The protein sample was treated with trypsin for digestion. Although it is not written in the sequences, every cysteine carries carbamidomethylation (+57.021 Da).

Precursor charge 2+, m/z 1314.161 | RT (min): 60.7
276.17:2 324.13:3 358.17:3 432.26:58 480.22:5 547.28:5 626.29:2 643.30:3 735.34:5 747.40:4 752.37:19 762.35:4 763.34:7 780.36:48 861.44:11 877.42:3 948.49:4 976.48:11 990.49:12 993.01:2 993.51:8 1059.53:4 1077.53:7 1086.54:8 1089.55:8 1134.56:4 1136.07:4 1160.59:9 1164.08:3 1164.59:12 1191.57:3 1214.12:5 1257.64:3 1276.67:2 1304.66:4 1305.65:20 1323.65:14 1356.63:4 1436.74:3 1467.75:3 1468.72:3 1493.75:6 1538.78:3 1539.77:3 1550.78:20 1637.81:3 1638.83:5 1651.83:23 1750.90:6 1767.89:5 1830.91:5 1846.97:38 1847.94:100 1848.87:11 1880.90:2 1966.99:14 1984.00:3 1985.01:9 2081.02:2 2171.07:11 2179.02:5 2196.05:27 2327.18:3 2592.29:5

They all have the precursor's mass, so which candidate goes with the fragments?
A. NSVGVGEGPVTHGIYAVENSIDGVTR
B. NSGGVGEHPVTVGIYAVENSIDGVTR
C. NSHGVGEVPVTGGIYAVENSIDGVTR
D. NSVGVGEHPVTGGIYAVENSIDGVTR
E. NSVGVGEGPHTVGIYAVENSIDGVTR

Chosen: D (NSVGVGEHPVTGGIYAVENSIDGVTR). Series b and y, matched ions: 28 for A, 20 for B, 28 for C, 34 for D and 28 for E.

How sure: 99%
Interpreted peaks: 276.17 = y2; 432.26 = y4; 547.28 = y5; 747.40 = y7; 861.44 = y8; 990.49 = y9; 1089.55 = y10; 1160.59 = y11; 1323.65 = y12; 1436.74 = y13; 1493.75 = y14; 1550.78 = y15; 1651.83 = y16; 1750.90 = y17; 1847.94 = y18; 1985.01 = y19; 993.01 = y19++; 2171.07 = y21; 2327.18 = y23; 1164.08 = y23++; 358.17 = b4; 643.30 = b7; 780.36 = b8; 877.42 = b9; 976.48 = b10; 1077.53 = b11; 1134.56 = b12; 1191.57 = b13; 1304.66 = b14; 1538.78 = b16; 1637.81 = b17; 1880.90 = b19; 2081.02 = b21; 2196.05 = b22; 1830.91 = y18-NH3; 1966.99 = y19-H2O; 762.35 = b8-H2O; 763.34 = b8-NH3; 1059.53 = b11-H2O; 2179.02 = b22-NH3; 752.37 = a8; 948.49 = a10; 1276.67 = a14; 1305.65 = precursor-NH3++; 324.13 = internal-GEH